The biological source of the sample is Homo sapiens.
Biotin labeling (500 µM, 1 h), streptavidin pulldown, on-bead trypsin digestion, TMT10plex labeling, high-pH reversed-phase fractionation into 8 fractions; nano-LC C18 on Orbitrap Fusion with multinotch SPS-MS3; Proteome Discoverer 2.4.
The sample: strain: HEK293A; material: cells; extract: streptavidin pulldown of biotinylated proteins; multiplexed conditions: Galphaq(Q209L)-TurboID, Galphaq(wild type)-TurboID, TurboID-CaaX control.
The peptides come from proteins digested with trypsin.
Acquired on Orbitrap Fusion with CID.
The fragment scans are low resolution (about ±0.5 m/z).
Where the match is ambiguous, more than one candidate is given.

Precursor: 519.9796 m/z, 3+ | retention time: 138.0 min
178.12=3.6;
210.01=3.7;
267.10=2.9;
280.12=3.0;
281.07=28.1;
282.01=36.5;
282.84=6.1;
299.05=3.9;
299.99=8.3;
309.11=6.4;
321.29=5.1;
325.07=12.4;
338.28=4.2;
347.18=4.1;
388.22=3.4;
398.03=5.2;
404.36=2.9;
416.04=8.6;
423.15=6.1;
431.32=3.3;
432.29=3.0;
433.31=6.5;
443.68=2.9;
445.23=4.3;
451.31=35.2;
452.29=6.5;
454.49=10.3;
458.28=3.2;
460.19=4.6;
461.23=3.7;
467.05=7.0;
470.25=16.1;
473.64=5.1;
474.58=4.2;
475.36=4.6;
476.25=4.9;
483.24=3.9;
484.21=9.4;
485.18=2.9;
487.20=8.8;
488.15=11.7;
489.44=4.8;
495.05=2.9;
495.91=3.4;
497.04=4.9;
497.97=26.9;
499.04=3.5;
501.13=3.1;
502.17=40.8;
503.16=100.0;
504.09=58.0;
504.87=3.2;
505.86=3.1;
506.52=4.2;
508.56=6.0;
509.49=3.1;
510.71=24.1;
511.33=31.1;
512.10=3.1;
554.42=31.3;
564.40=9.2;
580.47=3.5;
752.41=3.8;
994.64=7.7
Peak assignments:
451.31	y1
452.29	y1 iso1
497.97	b6(2+) or y6-H2O(2+)
554.42	b7(2+)
564.40	y2
First choice: [TMTpro]-LQM[Oxidation]TAELK[TMTpro] - likely
Neutral mass: 1556.917 Da